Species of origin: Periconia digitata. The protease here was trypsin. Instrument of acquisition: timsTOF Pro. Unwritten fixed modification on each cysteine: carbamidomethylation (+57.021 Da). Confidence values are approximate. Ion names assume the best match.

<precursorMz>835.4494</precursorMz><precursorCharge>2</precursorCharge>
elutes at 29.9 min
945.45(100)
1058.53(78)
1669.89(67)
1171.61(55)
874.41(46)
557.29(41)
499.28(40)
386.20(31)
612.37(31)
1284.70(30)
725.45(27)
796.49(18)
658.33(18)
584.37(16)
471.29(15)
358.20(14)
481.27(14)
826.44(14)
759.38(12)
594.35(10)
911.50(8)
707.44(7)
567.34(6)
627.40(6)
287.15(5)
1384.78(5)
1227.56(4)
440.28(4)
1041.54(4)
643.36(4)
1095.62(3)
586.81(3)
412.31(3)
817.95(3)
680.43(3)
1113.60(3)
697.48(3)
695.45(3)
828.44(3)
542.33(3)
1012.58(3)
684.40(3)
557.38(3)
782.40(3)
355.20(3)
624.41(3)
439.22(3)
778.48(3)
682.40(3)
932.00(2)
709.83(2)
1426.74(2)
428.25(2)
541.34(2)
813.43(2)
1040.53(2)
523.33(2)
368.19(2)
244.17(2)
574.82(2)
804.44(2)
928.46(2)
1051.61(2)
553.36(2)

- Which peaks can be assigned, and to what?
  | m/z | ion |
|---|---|
| 244.17 | y2+ |
| 557.29 | y5+ |
| 658.33 | y6+ |
| 759.38 | y7+ |
| 874.41 | y8+ |
| 945.45 | y9+ |
| 1058.53 | y10+ |
| 1171.61 | y11+ |
| 1284.70 | y12+ |
| 386.20 | b5+ |
| 499.28 | b6+ |
| 612.37 | b7+ |
| 725.45 | b8+ |
| 796.49 | b9+ |
| 911.50 | b10+ |
| 1012.58 | b11+ |
| 1113.60 | b12+ |
| 1426.74 | b15+ |
| 355.20 | y3-H2O+ |
| 1040.53 | y10-H2O+ |
| 368.19 | b5-H2O+ |
| 481.27 | b6-H2O+ |
| 594.35 | b7-H2O+ |
| 707.44 | b8-H2O+ |
| 778.48 | b9-H2O+ |
| 1095.62 | b12-H2O+ |
| 358.20 | a5+ |
| 471.29 | a6+ |
| 826.44 | p-H2O++ |
| 1669.89 | p+ |

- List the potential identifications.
  #1 ATGGVILLADTTPSEPK 0.99

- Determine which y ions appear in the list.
  y2, y5, y6, y7, y8, y9, y10, y11 and y12.

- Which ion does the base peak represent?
  The peak at m/z 945.45 comes from y9+, that is, the last 9 residues (ADTTPSEPK), charge 1+.